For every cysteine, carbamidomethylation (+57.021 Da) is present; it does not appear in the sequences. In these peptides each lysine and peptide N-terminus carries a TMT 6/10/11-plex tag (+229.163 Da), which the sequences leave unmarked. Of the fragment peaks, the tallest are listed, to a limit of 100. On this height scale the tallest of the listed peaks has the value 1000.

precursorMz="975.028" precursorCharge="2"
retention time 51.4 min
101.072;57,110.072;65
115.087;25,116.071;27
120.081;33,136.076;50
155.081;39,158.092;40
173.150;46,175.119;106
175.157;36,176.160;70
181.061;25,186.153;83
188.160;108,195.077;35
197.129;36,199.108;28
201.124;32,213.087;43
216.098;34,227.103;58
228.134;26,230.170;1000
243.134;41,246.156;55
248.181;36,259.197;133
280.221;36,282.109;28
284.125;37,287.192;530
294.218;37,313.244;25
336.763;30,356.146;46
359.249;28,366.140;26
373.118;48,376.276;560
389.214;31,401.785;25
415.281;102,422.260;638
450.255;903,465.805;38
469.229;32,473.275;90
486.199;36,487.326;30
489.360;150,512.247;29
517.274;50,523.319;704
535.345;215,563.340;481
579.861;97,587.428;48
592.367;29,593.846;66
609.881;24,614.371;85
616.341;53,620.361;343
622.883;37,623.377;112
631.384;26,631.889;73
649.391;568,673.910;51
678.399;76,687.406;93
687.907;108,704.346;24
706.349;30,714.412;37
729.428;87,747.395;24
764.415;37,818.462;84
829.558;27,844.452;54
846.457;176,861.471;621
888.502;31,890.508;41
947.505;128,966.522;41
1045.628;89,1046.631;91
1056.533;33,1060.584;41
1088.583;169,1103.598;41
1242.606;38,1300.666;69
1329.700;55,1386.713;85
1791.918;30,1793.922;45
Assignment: GYLGPEQ(deam)LPDCLK - 98%
Mods: deamidation on Q7
Molecular formula: C82[13C]8H143N17[15N]2O26S
Theoretical neutral mass: 1948.0381 Da
Explained intensity: 66%
Organism: Mus musculus
Neutral mass: 1948.041 Da
Peak annotations:
ion	m/z
imm Y	136.076
GP internal	155.081
PE-CO internal	199.108
PD internal	213.087
PE internal	227.103
whole tag	230.170
Q(deam)L internal	243.134
a_1	259.197
GPE internal	284.125
b_1	287.192
PEQ(deam) internal	356.146
y_1-NH3	359.249
PDC internal	373.118
y_1	376.276
a_2	422.260
b_2	450.255
PEQ(deam)L internal	469.229
LPDC internal	486.199
y_2	489.360
a_3	535.345
b_3	563.340
a_4	592.367
b_4	620.361
y_3-H2O	631.384
y_3	649.391
y_4-NH3	747.395
y_4	764.415
a_6	818.462
y_5-NH3	844.452
b_6	846.457
y_5	861.471
precursor-NH3²⁺	966.522
a_8	1060.584
b_8	1088.583
y_7	1103.598
b_10	1300.666
y_9	1329.700
y_10	1386.713

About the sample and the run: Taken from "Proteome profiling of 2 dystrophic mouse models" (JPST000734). Species of origin: Mus musculus. Conditions of this sample: strain: C57BL/6 background; material: tibialis anterior muscle; health: mixed: healthy and Duchenne muscular dystrophy models; multiplexed genotypes: wild type, mdx, mdx52 (3 mice each); fraction: IEF fraction 28. Enzyme: trypsin. How were the spectra acquired? On Q Exactive, using HCD.